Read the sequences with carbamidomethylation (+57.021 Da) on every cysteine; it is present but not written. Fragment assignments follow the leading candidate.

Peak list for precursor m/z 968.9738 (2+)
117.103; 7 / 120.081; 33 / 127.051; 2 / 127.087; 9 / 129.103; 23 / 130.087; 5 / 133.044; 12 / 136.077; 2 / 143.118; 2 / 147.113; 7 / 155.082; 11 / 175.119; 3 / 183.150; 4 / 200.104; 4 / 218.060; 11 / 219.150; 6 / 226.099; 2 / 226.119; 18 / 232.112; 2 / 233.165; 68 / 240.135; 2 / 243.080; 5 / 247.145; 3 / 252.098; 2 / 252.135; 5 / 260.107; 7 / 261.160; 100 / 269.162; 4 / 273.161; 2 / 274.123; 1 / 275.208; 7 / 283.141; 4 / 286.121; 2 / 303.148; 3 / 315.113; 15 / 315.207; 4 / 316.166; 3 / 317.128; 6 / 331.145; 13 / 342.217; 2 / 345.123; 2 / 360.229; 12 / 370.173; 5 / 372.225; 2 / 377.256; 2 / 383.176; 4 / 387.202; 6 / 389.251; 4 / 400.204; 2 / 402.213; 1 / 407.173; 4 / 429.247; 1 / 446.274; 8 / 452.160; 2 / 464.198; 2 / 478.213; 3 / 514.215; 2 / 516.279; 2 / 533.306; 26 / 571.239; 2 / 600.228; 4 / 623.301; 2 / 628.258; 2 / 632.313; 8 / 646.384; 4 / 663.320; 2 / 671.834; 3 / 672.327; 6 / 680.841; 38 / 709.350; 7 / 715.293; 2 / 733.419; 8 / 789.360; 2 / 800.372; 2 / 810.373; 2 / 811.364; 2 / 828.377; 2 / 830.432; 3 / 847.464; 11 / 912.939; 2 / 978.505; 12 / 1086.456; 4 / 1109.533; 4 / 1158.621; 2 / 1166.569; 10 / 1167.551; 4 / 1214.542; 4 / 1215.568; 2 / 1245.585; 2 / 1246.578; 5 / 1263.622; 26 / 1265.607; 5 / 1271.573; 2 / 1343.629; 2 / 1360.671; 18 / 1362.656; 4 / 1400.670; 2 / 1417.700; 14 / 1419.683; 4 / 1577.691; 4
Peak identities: y1 at 147.113 | y2 at 275.208 | y3 at 389.251 | y4 at 446.274 | y5 at 533.306 | y6 at 646.384 | y7 at 733.419 | y8 at 847.464 | y9 at 978.505 | y11 at 1166.569 | y12 at 1263.622 | y12^2 at 632.313 | y13 at 1360.671 | y13^2 at 680.841 | y14 at 1417.700 | y14^2 at 709.350 | y15^2 at 789.360 | b2 at 261.160 | b3 at 360.229 | y1-H2O at 129.103 | y1-NH3 at 130.087 | y3-NH3 at 372.225 | y4-NH3 at 429.247 | y5-NH3 at 516.279 | y8-NH3 at 830.432 | y12-H2O^2 at 623.301 | y13-H2O^2 at 671.834 | y13-NH3^2 at 672.327 | y14-NH3 at 1400.670 | b3-H2O at 342.217 | a2 at 233.165 | GP-CO internal at 127.087 | GP internal at 155.082 | CG internal at 218.060 | FV-CO internal at 219.150 | VC-CO internal at 232.112 | FV internal at 247.145 | GPP internal at 252.135 | VC internal at 260.107 | PGM internal at 286.121 | CGP internal at 315.113 | VCG internal at 317.128 | PPGM internal at 383.176 | SGNK internal at 387.202 | FVC internal at 407.173 | FVCG internal at 464.198 | PPGMM internal at 514.215 | PPGMMN internal at 628.258 | immonium F at 120.081 | immonium C(cam) at 133.044
Candidate: IFVCGPPGMMNSISGNKK
Confidence: near certain, 99%
PTMs: only the fixed ones; Formula: C83H137N23O24S3; Calculated mass: 1935.9369 Da; Precursor mass error: -2.0 ppm; Matched intensity: 78%; Protein match: NADH-cytochrome b5 reductase 2 (mcr-1, Q7SFY2); Protein positions: 301-318; Residues whose order the peaks leave open: I1-F2, G8-M9

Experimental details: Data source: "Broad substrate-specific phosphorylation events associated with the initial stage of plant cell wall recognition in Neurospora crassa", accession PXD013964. Sample: Neurospora crassa. The sample: strain: FGSC 2489; genotype: wild type; medium: Vogel's salts, pre-grown on 2% sucrose; treatment: cellobiose; dose: 0.5%; time: 2 minute. Enzymatic digestion was performed using trypsin. Data acquired on Q Exactive.